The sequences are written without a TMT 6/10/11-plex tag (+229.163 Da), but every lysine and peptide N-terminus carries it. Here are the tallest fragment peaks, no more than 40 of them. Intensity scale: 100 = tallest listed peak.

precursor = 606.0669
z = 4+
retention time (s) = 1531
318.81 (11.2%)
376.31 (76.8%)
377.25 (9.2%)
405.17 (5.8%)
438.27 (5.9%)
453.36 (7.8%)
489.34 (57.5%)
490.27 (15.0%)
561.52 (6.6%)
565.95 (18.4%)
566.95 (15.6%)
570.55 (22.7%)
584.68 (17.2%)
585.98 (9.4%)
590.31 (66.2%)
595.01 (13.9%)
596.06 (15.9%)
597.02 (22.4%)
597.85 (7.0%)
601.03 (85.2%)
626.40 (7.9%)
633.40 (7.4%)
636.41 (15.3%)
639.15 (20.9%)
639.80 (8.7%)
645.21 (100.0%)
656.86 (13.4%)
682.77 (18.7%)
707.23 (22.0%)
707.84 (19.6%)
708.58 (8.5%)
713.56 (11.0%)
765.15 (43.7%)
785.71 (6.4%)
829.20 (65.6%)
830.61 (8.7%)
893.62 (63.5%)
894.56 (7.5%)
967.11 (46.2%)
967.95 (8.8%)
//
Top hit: YNNPAM(+15.99)LHNIDQEM(+15.99)LK
ID confidence: 0.99
Formula: C99[13C]8H171N25[15N]2O32S2
Monoisotopic mass: 2420.2234 Da
Matched intensity: 53%
Backbone bonds with an ion: 9 of 15
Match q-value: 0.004
Protein: COP9 signalosome complex subunit 3 (COPS3, Q9UNS2)
Protein positions: 367-382
Species: Homo sapiens
Measured neutral mass: 2420.238 Da
Order taken from the database: Y1-N2, P4-N9
Assignments: 376.31: y1 +K | 489.34: y2 +L | 636.41: y3 +M(+15.99) | 318.81: y3++ | 561.52: y7++ | 601.03: y13+++ | 639.15: y14+++ +N | 707.23: b10++ | 765.15: b11++ +D | 829.20: b12++ +Q | 967.11: b14++ +EM(+15.99) | 893.62: b13++ or y5 | 377.25: y1 iso1

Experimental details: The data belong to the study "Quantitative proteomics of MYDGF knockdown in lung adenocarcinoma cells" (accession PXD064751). The material is from Homo sapiens. Proteins were cut into peptides with trypsin. Which instrument and fragmentation? Orbitrap Fusion Lumos and CID. MS2 resolution: low (0.5 m/z tolerance).